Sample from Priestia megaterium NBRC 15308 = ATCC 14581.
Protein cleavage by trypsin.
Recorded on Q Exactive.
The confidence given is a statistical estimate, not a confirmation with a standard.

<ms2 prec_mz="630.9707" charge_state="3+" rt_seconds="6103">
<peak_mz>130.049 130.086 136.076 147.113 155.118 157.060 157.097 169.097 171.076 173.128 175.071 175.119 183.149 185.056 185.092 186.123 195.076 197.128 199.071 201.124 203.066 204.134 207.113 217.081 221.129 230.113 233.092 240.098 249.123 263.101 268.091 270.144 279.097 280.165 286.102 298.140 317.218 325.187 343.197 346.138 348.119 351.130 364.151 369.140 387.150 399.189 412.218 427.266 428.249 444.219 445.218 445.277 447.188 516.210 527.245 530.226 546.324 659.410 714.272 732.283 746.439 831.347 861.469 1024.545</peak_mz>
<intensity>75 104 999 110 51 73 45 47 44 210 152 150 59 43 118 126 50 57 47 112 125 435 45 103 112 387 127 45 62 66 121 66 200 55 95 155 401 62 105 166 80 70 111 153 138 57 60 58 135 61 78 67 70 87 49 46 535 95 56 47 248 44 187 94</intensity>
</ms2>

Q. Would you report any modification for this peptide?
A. The answer is no.

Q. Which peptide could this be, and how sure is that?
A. DSTTFDTVYDSITQIGK - 99%

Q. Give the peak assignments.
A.
136.08	imm(Y)
546.32	y5
204.13	y2
317.22	y3
230.11	TQ internal
746.44	y7
173.13	TV-CO internal
279.10	YD internal
861.47	y8
346.14	TFD-H2O internal
175.07	a2
387.15	b4-H2O
428.25	y4-NH3
186.12	y2-H2O
203.07	b2
201.12	TV internal
221.13	TF-CO internal
364.15	TFD internal
147.11	y1
343.20	ITQ internal
130.09	y1-NH3
217.08	DT internal
286.10	b3-H2O
659.41	y6
445.28	y4
263.10	FD internal
325.19	ITQ-H2O internal
249.12	TF internal
427.27	y4-H2O
199.07	DT-H2O internal
185.06	b2-H2O